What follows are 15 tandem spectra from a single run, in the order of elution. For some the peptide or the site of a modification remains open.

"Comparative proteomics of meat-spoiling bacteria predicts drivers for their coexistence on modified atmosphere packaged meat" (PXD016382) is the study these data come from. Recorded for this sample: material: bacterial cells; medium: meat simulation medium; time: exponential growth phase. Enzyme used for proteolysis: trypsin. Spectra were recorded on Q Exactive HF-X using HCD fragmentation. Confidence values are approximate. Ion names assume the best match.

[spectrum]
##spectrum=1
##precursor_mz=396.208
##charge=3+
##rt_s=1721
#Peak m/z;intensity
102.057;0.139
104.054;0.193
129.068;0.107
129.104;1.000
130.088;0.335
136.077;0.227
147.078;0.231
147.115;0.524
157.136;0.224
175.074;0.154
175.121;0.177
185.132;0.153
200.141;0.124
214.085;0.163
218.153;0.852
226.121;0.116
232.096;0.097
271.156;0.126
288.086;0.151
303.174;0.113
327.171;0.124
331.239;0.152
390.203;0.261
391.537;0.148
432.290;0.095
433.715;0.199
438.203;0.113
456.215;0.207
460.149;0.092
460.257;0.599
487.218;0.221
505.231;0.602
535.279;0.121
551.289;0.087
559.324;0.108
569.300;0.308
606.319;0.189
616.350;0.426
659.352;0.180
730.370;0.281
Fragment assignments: 147.115 y1 +K; 218.153 y2 +A; 390.203 y4 +GD; 505.231 y5 +D; 327.171 b3 +T[Dehydrated]DK; 456.215 b4 +E; 569.300 b5 +L; 129.104 y1-H2O; 130.088 y1-NH3; 200.141 y2-H2O; 487.218 y5-H2O; 438.203 b4-H2O; 551.289 b5-H2O; 288.086 int DGD; 102.057 imm E
Best match: T[Dehydrated]DKELIDGDAK - 15%; else TD[Dehydrated]KELIDGDAK - 15%; else TDKE[Dehydrated]LIDGDAK - 10%
These differ only in where the modification sits.

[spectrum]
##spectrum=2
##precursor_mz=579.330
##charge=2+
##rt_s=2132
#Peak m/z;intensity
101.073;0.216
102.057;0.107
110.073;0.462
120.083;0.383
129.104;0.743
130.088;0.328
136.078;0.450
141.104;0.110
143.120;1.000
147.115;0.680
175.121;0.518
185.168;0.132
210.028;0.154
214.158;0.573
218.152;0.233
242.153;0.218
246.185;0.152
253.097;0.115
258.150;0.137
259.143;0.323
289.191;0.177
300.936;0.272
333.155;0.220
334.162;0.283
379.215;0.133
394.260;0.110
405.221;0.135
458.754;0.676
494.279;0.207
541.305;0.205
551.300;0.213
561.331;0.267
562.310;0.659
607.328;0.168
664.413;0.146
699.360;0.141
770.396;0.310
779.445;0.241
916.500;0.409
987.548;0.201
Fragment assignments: 147.115 y1 +K; 218.152 y2 +A; 289.191 y3 +A; 664.413 y6 +LYV; 779.445 y7 +D; 916.500 y8 +H; 458.754 y8^2; 987.548 y9 +A; 242.153 b2 +[Carbamidomethyl]-LA; 379.215 b3 +H; 607.328 b5 +DL; 770.396 b6 +Y; 129.104 y1-H2O; 130.088 y1-NH3; 143.120 a1; 214.158 a2; 253.097 int HD; 405.221 int YVAA; 110.073 imm H; 136.078 imm Y
Best match: [Carbamidomethyl]-LAHDLYVAAK - 70%

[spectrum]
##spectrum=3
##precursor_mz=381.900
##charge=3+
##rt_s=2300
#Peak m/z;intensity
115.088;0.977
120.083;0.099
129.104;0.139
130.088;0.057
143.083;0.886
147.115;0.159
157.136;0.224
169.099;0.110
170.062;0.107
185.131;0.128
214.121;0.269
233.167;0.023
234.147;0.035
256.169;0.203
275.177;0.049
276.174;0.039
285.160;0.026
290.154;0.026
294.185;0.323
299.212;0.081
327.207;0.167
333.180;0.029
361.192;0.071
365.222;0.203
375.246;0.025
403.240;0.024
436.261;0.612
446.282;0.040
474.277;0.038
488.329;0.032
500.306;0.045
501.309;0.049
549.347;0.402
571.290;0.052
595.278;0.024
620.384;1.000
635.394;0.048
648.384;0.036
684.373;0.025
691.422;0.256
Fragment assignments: none
Best match: unknown

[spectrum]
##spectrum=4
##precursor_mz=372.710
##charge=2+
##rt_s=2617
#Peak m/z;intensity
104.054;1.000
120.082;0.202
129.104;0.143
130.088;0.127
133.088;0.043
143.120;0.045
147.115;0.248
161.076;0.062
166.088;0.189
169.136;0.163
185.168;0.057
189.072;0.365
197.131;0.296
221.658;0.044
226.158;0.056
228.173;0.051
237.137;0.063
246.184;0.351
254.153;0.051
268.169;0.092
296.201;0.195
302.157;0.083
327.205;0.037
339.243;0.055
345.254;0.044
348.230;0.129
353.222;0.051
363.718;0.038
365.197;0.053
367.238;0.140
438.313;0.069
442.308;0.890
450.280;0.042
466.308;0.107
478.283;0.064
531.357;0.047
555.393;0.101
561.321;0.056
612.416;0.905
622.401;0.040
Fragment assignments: 166.088 y1 +F; 237.137 b2 +VH; 365.197 b4 +GA; 478.283 b5 +L; 561.321 b6-H2O; 450.280 a5; 120.082 imm F
Best match: VHGALTF - 50%

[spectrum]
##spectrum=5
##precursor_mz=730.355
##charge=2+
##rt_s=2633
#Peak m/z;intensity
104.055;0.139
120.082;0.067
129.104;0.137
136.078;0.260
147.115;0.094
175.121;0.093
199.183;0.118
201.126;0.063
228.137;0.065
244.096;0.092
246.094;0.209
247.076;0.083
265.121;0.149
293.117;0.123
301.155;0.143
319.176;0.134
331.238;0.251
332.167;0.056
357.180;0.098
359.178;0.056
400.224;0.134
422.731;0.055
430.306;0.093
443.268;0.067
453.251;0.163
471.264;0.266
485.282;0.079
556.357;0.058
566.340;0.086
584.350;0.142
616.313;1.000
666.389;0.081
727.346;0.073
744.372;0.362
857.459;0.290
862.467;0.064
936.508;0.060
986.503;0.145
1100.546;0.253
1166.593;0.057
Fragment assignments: 175.121 y1 +R; 319.176 y3 +GS; 616.313 y6 +PAE; 744.372 y7 +Q; 857.459 y8 +L; 986.503 y9 +E; 1100.546 y10 +N; 247.076 b2 +MN[Deamidated]; 727.346 y7-NH3; 332.167 a3; 228.137 int LN; 244.096 int NE; 357.180 int LNE; 104.055 imm M
Best match: MN[Deamidated]LNELQPAEGSR - 45%; else MNLNELQPAEGSR at M+1 - 30%; else MNLN[Deamidated]ELQPAEGSR - 20%
From protein: Large ribosomal subunit protein uL15 (rplO, A0AB35G061)
Residues: 1-13

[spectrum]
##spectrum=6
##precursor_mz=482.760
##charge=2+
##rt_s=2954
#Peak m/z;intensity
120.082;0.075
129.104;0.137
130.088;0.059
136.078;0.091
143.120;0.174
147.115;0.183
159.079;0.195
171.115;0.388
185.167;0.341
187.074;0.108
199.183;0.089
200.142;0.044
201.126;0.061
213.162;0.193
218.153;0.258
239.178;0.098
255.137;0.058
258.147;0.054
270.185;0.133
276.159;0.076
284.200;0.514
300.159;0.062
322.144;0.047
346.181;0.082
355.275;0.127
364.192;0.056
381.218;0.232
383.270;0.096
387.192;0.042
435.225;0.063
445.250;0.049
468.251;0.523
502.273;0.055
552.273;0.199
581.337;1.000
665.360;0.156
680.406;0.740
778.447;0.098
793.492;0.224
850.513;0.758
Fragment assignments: 147.115 y1 +K; 276.159 y2 +E; 552.273 y4 +FE; 665.360 y5 +I; 778.447 y6 +L; 187.074 b2 +N[Deamidated]A; 300.159 b3 +L; 129.104 y1-H2O; 130.088 y1-NH3; 258.147 y2-H2O; 387.192 y3-H2O; 159.079 a2; 120.082 imm F
Best match: N[Deamidated]ALIFEEK - 98%
Molecular formula: C44H69N9O15
Cleavages seen: 5 of 7
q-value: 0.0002

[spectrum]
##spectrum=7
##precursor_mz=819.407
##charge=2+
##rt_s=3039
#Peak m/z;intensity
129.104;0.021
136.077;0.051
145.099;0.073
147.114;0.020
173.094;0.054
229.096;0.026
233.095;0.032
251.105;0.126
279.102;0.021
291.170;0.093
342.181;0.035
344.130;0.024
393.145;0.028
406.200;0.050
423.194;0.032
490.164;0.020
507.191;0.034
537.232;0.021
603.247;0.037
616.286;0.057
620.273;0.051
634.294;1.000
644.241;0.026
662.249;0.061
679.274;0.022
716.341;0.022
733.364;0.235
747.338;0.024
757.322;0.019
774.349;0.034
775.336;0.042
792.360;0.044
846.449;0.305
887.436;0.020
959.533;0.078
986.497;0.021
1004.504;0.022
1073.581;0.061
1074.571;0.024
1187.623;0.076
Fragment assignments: 147.114 y1 +K; 291.170 y3 +GS; 406.200 y4 +D; 634.294 y6 +PM; 733.364 y7 +V; 846.449 y8 +L; 959.533 y9 +I; 1073.581 y10 +N; 1187.623 y11 +N; 173.094 b2 +TA; 679.274 b6; 792.360 b7 +I; 129.104 y1-H2O; 616.286 y6-H2O; 716.341 y7-NH3; 662.249 b6-NH3; 774.349 b7-H2O; 775.336 b7-NH3; 887.436 b8-H2O; 986.497 b9-H2O; 145.099 a2; 229.096 int NN; 251.105 int N[Deamidated]Y-CO; 279.102 int N[Deamidated]Y; 342.181 int NNI; 344.130 int PMD; 393.145 int N[Deamidated]YN; 507.191 int N[Deamidated]YNN; 136.077 imm Y
Best match: TAN[Deamidated]YNNILVPMDGSK - 98%
Molecular formula: C70H112N18O25S
Cleavages seen: 10 of 14
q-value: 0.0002
From protein: Universal stress protein (KII88_08655, A0AB35G1F1)
Residues: 2-16

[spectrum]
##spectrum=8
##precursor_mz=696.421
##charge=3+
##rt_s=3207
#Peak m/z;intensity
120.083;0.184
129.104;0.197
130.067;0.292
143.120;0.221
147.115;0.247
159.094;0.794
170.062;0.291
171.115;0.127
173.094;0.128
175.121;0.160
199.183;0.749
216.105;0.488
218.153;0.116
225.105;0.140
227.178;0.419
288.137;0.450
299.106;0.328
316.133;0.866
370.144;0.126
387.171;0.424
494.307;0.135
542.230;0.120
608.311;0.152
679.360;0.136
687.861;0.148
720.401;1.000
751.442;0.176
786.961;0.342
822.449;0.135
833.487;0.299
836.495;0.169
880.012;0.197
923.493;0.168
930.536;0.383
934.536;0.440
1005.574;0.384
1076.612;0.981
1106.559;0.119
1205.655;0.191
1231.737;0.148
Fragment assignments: 147.115 y1 +K; 1231.737 y11; 751.442 y14^2 +GNV; 786.961 y15^2 +A; 836.495 y16^2 +V; 880.012 y17^2 +S; 930.536 y18^2 +T; 227.178 b2 +LL; 129.104 y1-H2O; 199.183 a2
Best match: LLTSVAGNVSVDKTTINLLK at M+1 - 90%
Molecular formula: C92H164N24O30
Cleavages seen: 7 of 19
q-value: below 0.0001

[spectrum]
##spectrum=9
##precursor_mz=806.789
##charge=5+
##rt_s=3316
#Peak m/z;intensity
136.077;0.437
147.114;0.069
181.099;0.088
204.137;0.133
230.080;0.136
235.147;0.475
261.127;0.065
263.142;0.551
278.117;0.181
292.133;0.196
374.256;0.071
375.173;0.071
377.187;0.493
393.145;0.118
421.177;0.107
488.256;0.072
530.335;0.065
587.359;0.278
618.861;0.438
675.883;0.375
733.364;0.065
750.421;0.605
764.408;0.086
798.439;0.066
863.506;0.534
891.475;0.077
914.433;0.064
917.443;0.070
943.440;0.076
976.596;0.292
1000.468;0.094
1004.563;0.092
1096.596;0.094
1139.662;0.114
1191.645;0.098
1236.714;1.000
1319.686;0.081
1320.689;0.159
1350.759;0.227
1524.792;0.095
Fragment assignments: 147.114 y1 +K; 1096.596 y10; 1000.468 y27^3; 230.080 b2 +ND; 393.145 b3 +Y; 917.443 b8; 136.077 imm Y
Best match: NDYPSLNLIATSTAFQQDHN[Deamidated]GYTHQDPGMLTHLAEK at M+1 - 50%

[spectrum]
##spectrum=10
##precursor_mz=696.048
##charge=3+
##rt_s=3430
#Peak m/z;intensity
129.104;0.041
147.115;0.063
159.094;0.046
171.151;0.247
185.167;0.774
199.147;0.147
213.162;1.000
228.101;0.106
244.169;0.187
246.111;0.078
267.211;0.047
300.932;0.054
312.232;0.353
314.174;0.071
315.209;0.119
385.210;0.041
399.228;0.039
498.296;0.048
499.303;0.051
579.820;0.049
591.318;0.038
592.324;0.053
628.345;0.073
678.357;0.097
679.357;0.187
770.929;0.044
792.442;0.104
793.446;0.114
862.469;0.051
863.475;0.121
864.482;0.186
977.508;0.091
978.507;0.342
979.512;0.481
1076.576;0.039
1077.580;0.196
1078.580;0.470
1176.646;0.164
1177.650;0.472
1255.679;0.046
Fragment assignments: 147.115 y1 +K; 579.820 y10^2; 1255.679 y11 +P; 628.345 y11^2; 770.929 y14^2 +LAT; 246.111 b3 +SSA; 129.104 y1-H2O; 228.101 b3-H2O; 159.094 imm W
Best match: SSALWLATPHEDAAYLLVK at M+1 - 85%
Molecular formula: C97H149N23O28
Cleavages seen: 5 of 18
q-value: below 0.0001

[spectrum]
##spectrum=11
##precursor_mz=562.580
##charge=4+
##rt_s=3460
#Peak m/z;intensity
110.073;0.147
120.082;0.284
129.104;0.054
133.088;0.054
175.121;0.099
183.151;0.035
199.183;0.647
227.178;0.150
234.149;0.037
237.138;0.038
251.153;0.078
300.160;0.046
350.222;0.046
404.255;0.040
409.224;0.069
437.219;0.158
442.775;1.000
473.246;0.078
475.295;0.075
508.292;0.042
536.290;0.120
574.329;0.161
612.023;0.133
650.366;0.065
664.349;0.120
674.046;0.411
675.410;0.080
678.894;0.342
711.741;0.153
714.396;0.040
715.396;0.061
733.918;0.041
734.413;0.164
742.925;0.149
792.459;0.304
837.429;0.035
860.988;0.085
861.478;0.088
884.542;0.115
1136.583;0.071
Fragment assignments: 175.121 y1 +R; 884.542 y7; 442.775 y7^2; 678.894 y11^2; 742.925 y12^2 +Q; 792.459 y13^2 +V; 860.988 y14^2 +H; 574.329 y14^3; 612.023 y15^3 +L; 650.366 y16^3 +D; 674.046 y17^3 +A; 711.741 y18^3 +I; 227.178 b2 +II; 733.918 y12-H2O^2; 734.413 y12-NH3^2; 199.183 a2; 237.138 int HV; 251.153 int LH; 300.160 int IAD; 350.222 int LHV; 437.219 int ADLH; 473.246 int PFID; 110.073 imm H; 120.082 imm F
Best match: IIADLHVQPFIDPLTEIRR at M+1 - 99%
Molecular formula: C103H168N28O28
Cleavages seen: 10 of 18
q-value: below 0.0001
From protein: NH(3)-dependent NAD(+) synthetase (nadE, A0AB35FZU7)
Residues: 8-26

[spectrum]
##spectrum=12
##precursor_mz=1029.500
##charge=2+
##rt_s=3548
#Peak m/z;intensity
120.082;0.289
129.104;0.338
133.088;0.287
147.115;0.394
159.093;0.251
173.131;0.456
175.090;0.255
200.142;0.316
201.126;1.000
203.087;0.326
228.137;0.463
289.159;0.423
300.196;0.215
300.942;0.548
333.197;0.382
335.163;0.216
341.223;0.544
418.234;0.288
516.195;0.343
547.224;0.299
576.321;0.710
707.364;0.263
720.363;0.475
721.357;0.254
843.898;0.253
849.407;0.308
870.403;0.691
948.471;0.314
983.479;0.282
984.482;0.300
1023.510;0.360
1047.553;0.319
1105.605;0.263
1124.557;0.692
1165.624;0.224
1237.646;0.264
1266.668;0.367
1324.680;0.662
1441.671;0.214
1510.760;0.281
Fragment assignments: 147.115 y1 +K; 418.234 y4 +DGV; 1023.510 y9; 1124.557 y10 +T; 1237.646 y11 +L; 1324.680 y12 +S; 1510.760 y13 +W; 203.087 b2 +MA; 547.224 b5 +ENT; 129.104 y1-H2O; 175.090 a2; 159.093 imm W
Best match: MAENTWSLTYDDIVDGVK at M+1 - 90%
Molecular formula: C90H137N21O32S
Cleavages seen: 8 of 17
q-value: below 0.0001

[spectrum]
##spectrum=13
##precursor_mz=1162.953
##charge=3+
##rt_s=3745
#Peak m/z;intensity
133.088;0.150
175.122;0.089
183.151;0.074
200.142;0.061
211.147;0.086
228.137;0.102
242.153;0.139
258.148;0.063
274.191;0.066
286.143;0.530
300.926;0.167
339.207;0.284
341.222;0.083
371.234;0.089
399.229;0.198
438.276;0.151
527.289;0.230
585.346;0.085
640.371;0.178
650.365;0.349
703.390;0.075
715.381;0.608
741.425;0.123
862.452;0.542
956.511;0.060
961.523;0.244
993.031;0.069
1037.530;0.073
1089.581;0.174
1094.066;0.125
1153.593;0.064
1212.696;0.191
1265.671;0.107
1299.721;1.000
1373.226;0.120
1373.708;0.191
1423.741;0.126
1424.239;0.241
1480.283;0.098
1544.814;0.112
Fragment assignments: 175.122 y1 +R; 274.191 y2 +V; 715.381 y6; 862.452 y7 +F; 961.523 y8 +V; 1089.581 y9 +Q; 1299.721 y11 +PL; 650.365 y11^2; 1265.671 y21^2; 1373.226 y23^2 +SQ; 1423.741 y24^2 +T; 1480.283 y25^2 +L; 286.143 b3 +ADV; 399.229 b4 +I; 527.289 b5 +Q; 640.371 b6 +L; 741.425 b7 +T; 956.511 b9 +SQ; 1037.530 b18^2; 1094.066 b19^2 +I; 258.148 a3; 371.234 a4; 183.151 int IP-CO; 200.142 int NI-CO; 211.147 int IP; 228.137 int NI; 242.153 int IQ; 339.207 int PLQ; 341.222 int VIQ; 438.276 int NIPL; 585.346 int PLQVF; 1424.239 y24^2+i
Best match: ADVIQLTSQFQDQLDKENIPLQVFPSQEVR at M+1 - 90%
Molecular formula: C154H245N41O51
Cleavages seen: 14 of 29
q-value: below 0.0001
From protein: Tyrosine-protein phosphatase (KIJ12_08770, A0A9Q3SWT8)
Residues: 53-82

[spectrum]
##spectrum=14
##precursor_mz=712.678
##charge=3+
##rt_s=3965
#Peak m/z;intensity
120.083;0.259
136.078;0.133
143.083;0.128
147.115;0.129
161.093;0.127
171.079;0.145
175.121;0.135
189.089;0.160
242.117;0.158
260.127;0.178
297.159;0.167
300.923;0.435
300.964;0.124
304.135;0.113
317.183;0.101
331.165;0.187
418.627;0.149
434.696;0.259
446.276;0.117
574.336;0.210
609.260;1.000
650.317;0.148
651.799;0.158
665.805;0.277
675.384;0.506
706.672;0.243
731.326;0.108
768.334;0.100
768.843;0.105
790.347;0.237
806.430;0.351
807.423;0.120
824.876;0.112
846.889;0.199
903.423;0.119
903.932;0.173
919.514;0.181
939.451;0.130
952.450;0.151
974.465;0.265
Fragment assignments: 175.121 y1 +R; 446.276 y4 +IAS; 574.336 y5 +Q; 675.384 y6 +T; 806.430 y7 +M; 919.514 y8 +L; 790.347 y14^2; 846.889 y15^2 +L; 903.423 y16^2 +L; 974.465 y18^2 +AA; 189.089 b2 +ST; 260.127 b3 +A; 331.165 b4 +A; 171.079 b2-H2O; 242.117 b3-H2O; 161.093 a2; 706.672 precursor-H2O^3; 143.083 int AA; 136.078 imm Y; 903.932 y16^2+i
Best match: STAALLGTDAYDLMTQIASR, carrying a calcium ion in place of two protons (+37.947 Da) at an undetermined site - 90%

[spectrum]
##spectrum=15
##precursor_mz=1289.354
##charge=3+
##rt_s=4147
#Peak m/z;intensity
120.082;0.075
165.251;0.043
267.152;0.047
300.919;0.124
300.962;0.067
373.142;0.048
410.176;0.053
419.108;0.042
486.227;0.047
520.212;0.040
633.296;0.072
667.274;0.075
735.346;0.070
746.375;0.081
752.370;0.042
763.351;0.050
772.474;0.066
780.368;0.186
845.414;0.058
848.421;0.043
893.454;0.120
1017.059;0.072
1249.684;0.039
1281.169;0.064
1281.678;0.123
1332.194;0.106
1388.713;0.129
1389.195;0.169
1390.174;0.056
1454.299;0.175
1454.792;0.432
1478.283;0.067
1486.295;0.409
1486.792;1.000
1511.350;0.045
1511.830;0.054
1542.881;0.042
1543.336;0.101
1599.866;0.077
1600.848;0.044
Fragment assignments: 772.474 y7; 1017.059 y18^2; 1281.678 y23^2; 1332.194 y24^2 +T; 1388.713 y25^2 +L; 1486.792 y27^2 +PV; 1543.336 y28^2 +L; 1599.866 y29^2 +L; 410.176 b3 +FFD; 667.274 b5 +QE; 780.368 b6 +L; 893.454 b7 +L; 1454.792 y27-CH4SO^2; 1478.283 y27-NH3^2; 520.212 b4-H2O; 763.351 b6-NH3; 1600.848 b14-H2O; 267.152 a2; 752.370 a6; 373.142 int DQE; 486.227 int DQEL; 120.082 imm F
Best match: FFDQELLPVLTPM[Oxidation]AVDTTRPFPFLAN[Deamidated]DTLNIGVR at M+1 - 85%
Molecular formula: C178H274N42O52S
Cleavages seen: 9 of 33
From protein: Polyphosphate kinase (ppk, A0AB35G0G9)
Residues: 132-165